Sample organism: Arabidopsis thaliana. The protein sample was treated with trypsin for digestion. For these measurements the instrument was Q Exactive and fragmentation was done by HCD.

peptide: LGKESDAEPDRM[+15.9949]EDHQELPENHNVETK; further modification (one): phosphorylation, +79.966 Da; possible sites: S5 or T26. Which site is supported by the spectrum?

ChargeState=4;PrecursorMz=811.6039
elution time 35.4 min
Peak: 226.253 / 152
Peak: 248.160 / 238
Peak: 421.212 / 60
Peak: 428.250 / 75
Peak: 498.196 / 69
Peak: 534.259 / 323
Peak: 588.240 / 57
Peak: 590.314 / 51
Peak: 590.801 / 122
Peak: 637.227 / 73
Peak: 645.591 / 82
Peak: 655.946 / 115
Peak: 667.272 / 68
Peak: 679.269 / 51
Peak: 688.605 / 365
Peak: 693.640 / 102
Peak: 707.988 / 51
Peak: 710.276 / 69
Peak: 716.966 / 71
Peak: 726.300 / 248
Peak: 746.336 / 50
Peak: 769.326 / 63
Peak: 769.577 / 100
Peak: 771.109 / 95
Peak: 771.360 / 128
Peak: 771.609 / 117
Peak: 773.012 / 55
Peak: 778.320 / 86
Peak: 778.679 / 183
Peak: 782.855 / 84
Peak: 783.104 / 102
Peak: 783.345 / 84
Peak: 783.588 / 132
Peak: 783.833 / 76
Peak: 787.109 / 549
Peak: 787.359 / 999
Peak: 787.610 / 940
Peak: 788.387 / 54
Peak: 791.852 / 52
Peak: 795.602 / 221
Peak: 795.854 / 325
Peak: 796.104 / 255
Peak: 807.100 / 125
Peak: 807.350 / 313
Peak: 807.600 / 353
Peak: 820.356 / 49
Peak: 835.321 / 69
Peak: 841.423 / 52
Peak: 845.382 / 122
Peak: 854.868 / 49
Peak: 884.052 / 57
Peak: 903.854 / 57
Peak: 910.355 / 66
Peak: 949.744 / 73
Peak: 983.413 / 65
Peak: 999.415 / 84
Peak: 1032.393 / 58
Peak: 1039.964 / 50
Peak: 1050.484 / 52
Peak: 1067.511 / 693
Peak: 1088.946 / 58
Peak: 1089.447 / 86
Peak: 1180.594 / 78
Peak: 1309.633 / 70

The site is S5, that is, LGKES[+79.9663]DAEPDRM[+15.9949]EDHQELPENHNVETK. Putting the modification on S5 matches y9^2 at 534.259, b17^3 at 688.605 and y9 at 1067.511; putting it on T26 does not.

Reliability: 99%
Ions assigned: 787.36 -> p-H3PO4^4 13C, 787.61 -> p-H3PO4^4 13C2, 1067.51 -> y9, 787.11 -> p-H3PO4^4, 688.61 -> b17^3, 807.60 -> p-NH3^4 13C, 795.85 -> p-CH4SO^4 13C, 534.26 -> y9^2, 807.35 -> p-NH3^4, 796.10 -> p-CH4SO^4 13C2, 726.30 -> b18^3, 248.16 -> y2, 795.60 -> p-CH4SO^4, 778.68 -> y19^3, 807.10 -> p-H2O^4, 590.80 -> y10^2, 1089.45 -> b18^2 13C, 999.42 -> b25^3, 645.59 -> b16^3, 1180.59 -> y10, 428.25 -> b4, 1309.63 -> y11, 835.32 -> b14^2, 710.28 -> b6, 910.36 -> b8, 983.41 -> b17-H3PO4^2, 421.21 -> y7^2, 1088.95 -> b18^2, 903.85 -> b15^2, 1050.48 -> y9-NH3, 841.42 -> y7, 590.31 -> y5, 707.99 -> y17^3, 1039.96 -> b18-H3PO4^2, 746.34 -> y18^3, 854.87 -> b15-H3PO4^2